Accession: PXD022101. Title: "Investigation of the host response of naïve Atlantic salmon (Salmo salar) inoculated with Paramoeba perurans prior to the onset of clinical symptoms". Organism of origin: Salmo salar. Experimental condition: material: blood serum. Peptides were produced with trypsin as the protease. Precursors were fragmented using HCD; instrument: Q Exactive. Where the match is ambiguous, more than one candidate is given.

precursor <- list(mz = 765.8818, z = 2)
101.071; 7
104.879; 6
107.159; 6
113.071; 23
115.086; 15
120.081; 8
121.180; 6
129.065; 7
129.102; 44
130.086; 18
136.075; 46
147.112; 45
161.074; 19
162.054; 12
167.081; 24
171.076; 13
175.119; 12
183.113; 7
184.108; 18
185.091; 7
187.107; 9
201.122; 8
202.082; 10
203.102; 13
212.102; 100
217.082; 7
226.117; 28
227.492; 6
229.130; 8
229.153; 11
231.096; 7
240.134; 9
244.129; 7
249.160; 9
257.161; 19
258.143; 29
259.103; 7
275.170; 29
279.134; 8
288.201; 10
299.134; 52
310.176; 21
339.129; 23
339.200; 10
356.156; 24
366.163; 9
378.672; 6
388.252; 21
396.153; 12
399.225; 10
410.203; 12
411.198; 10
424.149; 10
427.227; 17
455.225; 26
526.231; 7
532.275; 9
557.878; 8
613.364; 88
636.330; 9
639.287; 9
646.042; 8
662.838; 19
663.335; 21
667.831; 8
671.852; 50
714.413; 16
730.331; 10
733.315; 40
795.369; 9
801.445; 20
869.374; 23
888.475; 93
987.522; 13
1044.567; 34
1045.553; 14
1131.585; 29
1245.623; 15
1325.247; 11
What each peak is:
- 147.112: y(1) +K
- 275.170: y(2) +Q
- 388.252: y(3) +I
- 613.364: y(5) +PQ
- 714.413: y(6) +T
- 801.445: y(7) +S
- 888.475: y(8) +S
- 1044.567: y(10) +GV
- 671.852: y(13)²⁺ +PNS
- 129.102: y(1)-H2O
- 130.086: y(1)-NH3
- 257.161: y(2)-H2O
- 258.143: y(2)-NH3
- 662.838: y(13)-H2O²⁺
- 663.335: y(13)-NH3²⁺
- 161.074: a(2)
- 226.117: SGV-H2O internal
- 244.129: SGV internal
- 259.103: NSG internal
- 299.134: PNS internal
- 339.200: PQI internal
- 356.156: PNSG internal
- 455.225: PNSGV internal
- 101.071: immonium Q
Candidates, best first:
#1 GMPNSGVSSTPQIQK (prob. 99%)
PTMs: none
Molecular formula: C63H107N19O23S
Monoisotopic mass: 1529.7508 Da
Precursor mass error: -1.1 ppm
Intensity explained: 48%
Bond coverage: 9 of 14
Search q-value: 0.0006
Precursor neutral mass: 1529.749 Da